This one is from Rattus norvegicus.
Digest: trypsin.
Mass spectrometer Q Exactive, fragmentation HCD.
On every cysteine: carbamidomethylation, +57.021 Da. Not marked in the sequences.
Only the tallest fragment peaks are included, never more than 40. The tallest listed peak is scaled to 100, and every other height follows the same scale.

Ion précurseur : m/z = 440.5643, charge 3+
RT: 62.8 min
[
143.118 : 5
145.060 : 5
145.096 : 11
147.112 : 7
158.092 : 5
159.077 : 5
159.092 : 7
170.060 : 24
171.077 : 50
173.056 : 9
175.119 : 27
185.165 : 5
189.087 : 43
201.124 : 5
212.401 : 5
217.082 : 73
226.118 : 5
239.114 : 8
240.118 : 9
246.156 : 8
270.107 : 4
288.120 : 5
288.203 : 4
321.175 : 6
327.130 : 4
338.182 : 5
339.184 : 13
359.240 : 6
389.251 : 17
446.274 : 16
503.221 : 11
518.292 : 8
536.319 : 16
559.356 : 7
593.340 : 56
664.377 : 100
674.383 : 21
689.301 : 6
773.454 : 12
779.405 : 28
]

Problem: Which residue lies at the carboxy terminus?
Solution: The residue is arginine (R).

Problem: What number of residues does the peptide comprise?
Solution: 12 residues long.

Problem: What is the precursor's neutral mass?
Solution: The value is 1318.671 Da, the product of (m/z − 1.00728) and 3.

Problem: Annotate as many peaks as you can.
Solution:
m/z 175.119: y1 +R
m/z 246.156: y2 +A
m/z 359.240: y3 +I
m/z 446.274: y4 +S
m/z 559.356: y5 +L
m/z 674.383: y6 +D
m/z 773.454: y7 +V
m/z 217.082: b2 +TD
m/z 158.092: y1-NH3
m/z 189.087: a2

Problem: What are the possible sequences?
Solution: TDSDKVDLSIAR - 99%

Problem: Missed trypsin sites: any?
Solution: 1 skipped, after K5.

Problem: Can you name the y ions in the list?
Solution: y1, y2, y3, y4, y5, y6 and y7.